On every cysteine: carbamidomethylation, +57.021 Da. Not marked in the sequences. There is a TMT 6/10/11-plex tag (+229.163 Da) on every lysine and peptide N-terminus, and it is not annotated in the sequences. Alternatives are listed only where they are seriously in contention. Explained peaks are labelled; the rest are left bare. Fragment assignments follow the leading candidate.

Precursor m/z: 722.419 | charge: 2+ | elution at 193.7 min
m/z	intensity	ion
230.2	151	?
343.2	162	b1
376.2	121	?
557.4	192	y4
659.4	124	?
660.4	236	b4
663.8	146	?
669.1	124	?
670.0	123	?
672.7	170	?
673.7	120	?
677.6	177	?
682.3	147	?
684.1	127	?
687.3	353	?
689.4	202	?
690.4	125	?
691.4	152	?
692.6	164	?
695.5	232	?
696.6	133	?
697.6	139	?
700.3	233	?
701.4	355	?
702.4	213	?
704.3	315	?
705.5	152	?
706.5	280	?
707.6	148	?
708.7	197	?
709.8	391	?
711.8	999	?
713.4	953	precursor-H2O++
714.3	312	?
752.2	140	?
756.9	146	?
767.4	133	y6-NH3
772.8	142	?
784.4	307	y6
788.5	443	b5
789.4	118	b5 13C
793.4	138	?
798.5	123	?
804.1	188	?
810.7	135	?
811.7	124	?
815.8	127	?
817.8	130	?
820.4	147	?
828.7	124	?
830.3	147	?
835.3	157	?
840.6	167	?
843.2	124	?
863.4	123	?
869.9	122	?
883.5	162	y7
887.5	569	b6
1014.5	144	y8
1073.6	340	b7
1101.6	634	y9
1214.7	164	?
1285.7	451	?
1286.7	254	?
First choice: LSMVQVWPVR
Posterior probability: 99%
Modified residues: only the fixed ones
Chemical formula: C64[13C]4H111N16[15N]O15S
Theoretical neutral mass: 1442.8271 Da
Backbone bonds with an ion: 7 of 9
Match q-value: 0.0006
Protein: V-type proton ATPase catalytic subunit A (Atp6v1a, A0A1W2Q641)
Position in protein: 249-258
Species: Rattus norvegicus
Order taken from the database: P8-R10

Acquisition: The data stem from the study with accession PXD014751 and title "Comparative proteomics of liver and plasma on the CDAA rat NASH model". This one is from Rattus norvegicus. Proteins were subjected to digestion with trypsin. Instrument: Orbitrap Fusion Lumos; fragmentation: CID. MS2 resolution: low (0.5 m/z tolerance).